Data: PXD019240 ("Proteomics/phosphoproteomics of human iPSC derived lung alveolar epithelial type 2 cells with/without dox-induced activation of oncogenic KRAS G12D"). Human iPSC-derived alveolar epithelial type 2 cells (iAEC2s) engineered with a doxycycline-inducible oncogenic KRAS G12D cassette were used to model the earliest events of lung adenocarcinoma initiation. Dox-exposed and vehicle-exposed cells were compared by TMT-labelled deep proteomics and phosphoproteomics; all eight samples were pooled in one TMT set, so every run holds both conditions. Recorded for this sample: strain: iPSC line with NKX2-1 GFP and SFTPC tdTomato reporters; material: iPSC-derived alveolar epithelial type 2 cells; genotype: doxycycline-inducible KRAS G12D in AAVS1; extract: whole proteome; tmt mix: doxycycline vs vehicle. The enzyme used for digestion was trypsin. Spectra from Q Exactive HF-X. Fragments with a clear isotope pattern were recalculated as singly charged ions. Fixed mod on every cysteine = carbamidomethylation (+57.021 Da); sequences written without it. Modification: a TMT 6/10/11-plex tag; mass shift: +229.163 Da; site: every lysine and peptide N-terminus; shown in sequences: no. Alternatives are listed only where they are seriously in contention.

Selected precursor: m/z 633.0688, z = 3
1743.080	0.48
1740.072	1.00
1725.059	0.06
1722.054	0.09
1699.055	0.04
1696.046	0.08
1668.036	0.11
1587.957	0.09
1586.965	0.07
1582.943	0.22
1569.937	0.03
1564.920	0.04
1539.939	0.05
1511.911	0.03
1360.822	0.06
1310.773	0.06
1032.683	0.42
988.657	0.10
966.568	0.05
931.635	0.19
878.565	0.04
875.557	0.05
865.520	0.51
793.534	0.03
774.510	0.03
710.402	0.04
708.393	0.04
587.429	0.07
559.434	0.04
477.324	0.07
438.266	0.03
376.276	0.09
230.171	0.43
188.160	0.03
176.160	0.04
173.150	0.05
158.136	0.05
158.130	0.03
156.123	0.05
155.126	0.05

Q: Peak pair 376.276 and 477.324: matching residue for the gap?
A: Gap of 101.048 observed, consistent with residue mass 101.048 for threonine (T).

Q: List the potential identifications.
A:
* KYDTPKTK | 0.99

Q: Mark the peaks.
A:
* 865.520 = b3
* 230.171 = tag ion
* 1032.683 = y5
* 931.635 = y4
* 376.276 = y1
* 587.429 = b1
* 477.324 = y2
* 1310.773 = y7
* 966.568 = b4
* 559.434 = a1

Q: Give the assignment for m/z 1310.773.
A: The ion y7 gives the peak at m/z 1310.773; it corresponds to the last 7 residues (YDTPKTK), charge 1+.

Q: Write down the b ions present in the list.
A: b1, b3 and b4.